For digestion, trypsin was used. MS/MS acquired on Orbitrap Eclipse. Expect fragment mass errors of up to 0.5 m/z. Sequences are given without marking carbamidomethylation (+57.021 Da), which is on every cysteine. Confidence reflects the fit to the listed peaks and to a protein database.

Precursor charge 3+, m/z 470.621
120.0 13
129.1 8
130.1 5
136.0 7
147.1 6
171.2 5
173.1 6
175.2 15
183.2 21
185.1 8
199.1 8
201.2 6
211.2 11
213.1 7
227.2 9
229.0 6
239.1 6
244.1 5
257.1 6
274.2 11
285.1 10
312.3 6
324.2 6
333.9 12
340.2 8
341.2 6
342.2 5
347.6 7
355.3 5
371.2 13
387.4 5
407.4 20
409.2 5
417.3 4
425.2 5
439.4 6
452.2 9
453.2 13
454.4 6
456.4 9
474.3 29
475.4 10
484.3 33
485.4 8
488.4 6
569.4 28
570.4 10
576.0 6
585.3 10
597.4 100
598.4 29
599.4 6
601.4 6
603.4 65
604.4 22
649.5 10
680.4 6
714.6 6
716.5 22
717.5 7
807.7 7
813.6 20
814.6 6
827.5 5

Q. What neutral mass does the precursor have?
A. M = (m/z − 1.00728) × 3 = 1408.841 Da.

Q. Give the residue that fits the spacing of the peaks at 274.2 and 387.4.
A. Here the gap is 113.2, a match for leucine or isoleucine (L/I) with its residue mass of 113.1.

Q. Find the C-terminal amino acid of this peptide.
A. R = arginine.

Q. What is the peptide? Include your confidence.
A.
1. VRDLLPIESLVR, secure, 99%

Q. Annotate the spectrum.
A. 175.2 y_1, 274.2 y_2, 387.4 y_3, 474.3 y_4, 603.4 y_5, 716.5 y_6, 813.6 y_7, 407.4 y_7 2+, 371.2 b_3, 484.3 b_4, 597.4 b_5, 807.7 b_7, 585.3 y_5-H2O, 239.1 b_2-NH3, 456.4 y_4-H2O or a_4, 475.4 y_4 isotope, 485.4 b_4 isotope, 598.4 b_5 isotope, 604.4 y_5 isotope, 717.5 y_6 isotope, 814.6 y_7 isotope